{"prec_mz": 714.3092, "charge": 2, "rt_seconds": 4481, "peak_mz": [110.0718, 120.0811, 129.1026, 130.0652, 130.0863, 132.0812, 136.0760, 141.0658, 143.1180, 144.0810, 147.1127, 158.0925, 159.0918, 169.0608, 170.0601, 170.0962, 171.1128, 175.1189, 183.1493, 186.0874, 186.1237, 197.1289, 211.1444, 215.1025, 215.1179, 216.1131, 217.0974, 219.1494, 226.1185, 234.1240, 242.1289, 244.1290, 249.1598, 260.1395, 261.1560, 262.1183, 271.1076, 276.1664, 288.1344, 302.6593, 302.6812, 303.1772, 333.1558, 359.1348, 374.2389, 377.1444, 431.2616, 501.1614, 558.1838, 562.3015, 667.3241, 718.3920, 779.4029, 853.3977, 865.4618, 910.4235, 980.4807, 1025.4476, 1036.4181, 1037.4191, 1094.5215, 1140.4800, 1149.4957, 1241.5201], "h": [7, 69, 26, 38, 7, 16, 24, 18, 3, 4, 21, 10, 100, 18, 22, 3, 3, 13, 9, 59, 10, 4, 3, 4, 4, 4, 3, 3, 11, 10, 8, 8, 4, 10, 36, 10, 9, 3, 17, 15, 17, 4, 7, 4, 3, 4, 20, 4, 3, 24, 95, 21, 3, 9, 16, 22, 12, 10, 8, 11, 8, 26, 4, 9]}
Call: WTDDGWPYMTR (prob. 99%)
PTMs: none | Chemical formula: C65H86N16O19S | Calculated mass: 1426.5976 Da | Mass error: +4.4 ppm | Cleavages seen: 8 of 10
Peaks accounted for: Y immonium at 136.08; y1-NH3 at 158.09; W immonium at 159.09; y1 at 175.12; a2 at 260.14; y2 at 276.17; b2 at 288.13; internal DGW at 359.13; y5 at 667.32; y6 at 853.40; y7 at 910.42; y8 at 1025.45; y9 at 1140.48; y10 at 1241.52

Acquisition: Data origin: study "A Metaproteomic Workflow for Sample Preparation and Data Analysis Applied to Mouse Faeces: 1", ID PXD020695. Experimental condition: organism: mouse gut metagenome; material: faeces. The digest was prepared with trypsin. For these measurements the instrument was Q Exactive HF and fragmentation was done by HCD.